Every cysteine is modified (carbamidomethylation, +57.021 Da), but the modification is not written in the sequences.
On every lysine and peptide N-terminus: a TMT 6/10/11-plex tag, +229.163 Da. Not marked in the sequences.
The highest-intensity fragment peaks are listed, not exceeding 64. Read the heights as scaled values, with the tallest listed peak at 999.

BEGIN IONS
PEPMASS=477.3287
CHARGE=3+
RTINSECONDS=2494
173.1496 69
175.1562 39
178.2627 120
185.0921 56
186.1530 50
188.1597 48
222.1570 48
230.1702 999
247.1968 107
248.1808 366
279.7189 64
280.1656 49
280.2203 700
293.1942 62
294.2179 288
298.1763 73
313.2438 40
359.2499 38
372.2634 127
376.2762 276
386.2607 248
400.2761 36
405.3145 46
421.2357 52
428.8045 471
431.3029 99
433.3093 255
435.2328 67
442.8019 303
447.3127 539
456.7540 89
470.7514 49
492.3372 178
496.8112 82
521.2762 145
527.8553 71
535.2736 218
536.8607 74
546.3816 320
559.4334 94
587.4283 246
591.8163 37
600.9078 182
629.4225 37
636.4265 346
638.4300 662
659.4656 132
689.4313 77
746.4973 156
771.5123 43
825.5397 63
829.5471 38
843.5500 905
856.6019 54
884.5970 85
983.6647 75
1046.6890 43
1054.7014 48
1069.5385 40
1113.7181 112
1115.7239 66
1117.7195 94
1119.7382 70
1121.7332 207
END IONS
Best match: KPSLVAK - 99%
Chemical formula: C58[13C]12H123N12[15N]3O15 | Calculated mass: 1428.9637 Da | Precursor error: +0.4 ppm | Share of listed intensity explained: 49% | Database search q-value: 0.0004
Explained peaks: 230.17: intact tag, 843.55: y6, 447.31: y2, 546.38: y3, 442.80: b4++, 294.22: b1++, 376.28: y1, 386.26: b3++, 587.43: b1, 492.34: b5++, 746.50: y5, 659.47: y4, 559.43: a1, 884.60: b4, 983.66: b5, 298.18: internal PSL, 527.86: b6++, 825.54: y6-H2O, 856.60: a4, 280.17: internal PSL-H2O, 1054.70: b6, 771.51: b3, 359.25: y1-NH3

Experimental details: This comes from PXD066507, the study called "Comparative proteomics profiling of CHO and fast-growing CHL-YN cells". The sample material stems from Cricetulus griseus. Sample details: tmt channels: CHO-K1-IgG cells, CHL-YN-IgG cells, lung tissue (triplicates); fraction: 23. Digestion of the proteins employed trypsin. Precursors were fragmented using HCD; instrument: Orbitrap Fusion Lumos.